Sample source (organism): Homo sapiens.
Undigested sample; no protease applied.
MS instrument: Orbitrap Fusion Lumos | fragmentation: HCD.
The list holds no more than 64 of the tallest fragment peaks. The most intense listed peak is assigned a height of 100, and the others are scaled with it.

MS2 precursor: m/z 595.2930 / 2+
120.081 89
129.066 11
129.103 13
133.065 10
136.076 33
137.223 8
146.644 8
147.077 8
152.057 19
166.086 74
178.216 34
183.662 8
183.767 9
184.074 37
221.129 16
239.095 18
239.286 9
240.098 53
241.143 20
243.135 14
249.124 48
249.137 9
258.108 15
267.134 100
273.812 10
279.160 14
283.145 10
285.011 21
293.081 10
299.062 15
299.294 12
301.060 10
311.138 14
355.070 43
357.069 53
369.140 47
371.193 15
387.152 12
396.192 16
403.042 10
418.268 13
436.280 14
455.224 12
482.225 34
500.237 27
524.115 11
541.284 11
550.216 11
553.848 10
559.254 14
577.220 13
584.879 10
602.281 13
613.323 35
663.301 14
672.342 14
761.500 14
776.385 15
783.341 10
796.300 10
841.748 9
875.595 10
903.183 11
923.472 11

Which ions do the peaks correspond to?
- 166.09: y1+ +F
- 267.13: y2+ +T
- 258.11: b2+ +EQ
- 387.15: b3+ +E
- 500.24: b4+ +L
- 613.32: b5+ +I
- 776.39: b6+ +Y
- 249.12: y2-H2O+
- 396.19: y3-H2O+
- 559.25: y4-H2O+
- 672.34: y5-H2O+
- 240.10: b2-H2O+
- 369.14: b3-H2O+
- 482.23: b4-H2O+
- 243.14: internal EL
- 283.15: internal YF-CO
- 311.14: internal YF
- 371.19: internal QEL
- 120.08: imm. F
- 136.08: imm. Y

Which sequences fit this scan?
EQELIYFTF (prob. 99%)

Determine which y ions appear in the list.
y1 and y2.

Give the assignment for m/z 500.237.
m/z 500.237: b4+, the first 4 residues (EQEL), charge 1+.

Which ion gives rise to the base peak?
mz=267.134; ion=y2+; description=the last 2 residues (TF), charge 1+